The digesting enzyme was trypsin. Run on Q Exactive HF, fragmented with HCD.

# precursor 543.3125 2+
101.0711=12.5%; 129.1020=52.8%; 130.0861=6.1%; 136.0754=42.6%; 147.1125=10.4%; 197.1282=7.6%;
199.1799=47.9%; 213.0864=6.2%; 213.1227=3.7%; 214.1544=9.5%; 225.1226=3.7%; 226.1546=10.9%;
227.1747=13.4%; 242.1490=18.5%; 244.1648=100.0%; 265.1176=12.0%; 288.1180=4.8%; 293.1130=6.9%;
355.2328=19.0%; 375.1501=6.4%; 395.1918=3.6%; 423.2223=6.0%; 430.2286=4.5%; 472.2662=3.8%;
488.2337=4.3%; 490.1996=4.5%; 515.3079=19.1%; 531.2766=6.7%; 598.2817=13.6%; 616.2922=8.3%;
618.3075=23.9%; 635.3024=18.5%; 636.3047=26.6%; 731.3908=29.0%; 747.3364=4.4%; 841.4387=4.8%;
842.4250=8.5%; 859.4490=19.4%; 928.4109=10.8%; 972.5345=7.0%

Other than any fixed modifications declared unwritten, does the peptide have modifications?
None to report.

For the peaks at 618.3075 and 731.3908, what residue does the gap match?
The gap comes to 113.0833. The residue that fits is leucine or isoleucine (L/I), residue mass 113.0841.

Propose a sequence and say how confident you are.
1. ILQISTADPK, probability 99%

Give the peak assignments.
101.0711  Imm-Q
129.1020  y1-H2O
130.0861  y1-NH3
147.1125  y1
199.1799  a2
213.0864  internal DP
214.1544  internal LQ-CO
226.1546  y2-H2O
227.1747  b2
242.1490  internal LQ
244.1648  y2
288.1180  internal TAD
355.2328  b3
375.1501  internal STAD
430.2286  y4
531.2766  y5
618.3075  y6
731.3908  y7
841.4387  y8-H2O
842.4250  y8-NH3
859.4490  y8
972.5345  y9